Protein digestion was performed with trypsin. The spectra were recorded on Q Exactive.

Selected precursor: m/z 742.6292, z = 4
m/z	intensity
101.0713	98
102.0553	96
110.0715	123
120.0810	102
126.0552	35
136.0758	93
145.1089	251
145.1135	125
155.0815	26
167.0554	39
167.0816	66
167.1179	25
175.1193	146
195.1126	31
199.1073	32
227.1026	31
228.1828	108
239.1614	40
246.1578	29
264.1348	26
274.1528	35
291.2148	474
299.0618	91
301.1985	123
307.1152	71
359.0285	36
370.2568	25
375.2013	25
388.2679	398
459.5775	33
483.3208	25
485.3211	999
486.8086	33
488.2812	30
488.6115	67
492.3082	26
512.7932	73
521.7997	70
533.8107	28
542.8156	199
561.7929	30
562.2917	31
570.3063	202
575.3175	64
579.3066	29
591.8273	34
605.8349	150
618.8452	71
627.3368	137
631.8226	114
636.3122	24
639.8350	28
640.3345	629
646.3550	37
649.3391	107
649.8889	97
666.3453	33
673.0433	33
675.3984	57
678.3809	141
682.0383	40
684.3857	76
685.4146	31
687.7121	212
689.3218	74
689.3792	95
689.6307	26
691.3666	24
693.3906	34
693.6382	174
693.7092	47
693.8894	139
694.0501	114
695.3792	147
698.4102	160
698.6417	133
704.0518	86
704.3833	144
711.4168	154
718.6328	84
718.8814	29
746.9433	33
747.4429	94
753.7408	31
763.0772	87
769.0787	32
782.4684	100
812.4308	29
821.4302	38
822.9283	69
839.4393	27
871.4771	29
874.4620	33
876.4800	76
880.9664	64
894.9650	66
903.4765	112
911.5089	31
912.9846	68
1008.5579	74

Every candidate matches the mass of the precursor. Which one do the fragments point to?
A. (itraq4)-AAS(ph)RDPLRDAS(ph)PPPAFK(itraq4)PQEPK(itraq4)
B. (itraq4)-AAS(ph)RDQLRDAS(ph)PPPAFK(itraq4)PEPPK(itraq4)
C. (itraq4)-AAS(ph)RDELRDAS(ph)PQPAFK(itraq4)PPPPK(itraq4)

B. Series b and y, matched ions: 2 for A, 8 for B and 3 for C.

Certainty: secure, 99%
Fragment ions: 291.2148 y1 +K(itraq4), 388.2679 y2 +P, 485.3211 y3 +P, 711.4168 y5 +PE, 492.3082 y6++ +K(itraq4), 649.8889 y9++ +PAF, 698.4102 y10++ +P, 746.9433 y11++ +P, 370.2568 y2-H2O, 821.4302 y12-H2O++, 627.3368 b5-H3PO4, 512.7932 b8-H3PO4++, 570.3063 b9-H3PO4++, 689.3218 b11-H3PO4++, 685.4146 internal PPAFK(itraq4), 782.4684 internal PPPAFK(itraq4), 101.0713 immonium Q, 102.0553 immonium E, 120.0810 immonium F, 145.1089 whole tag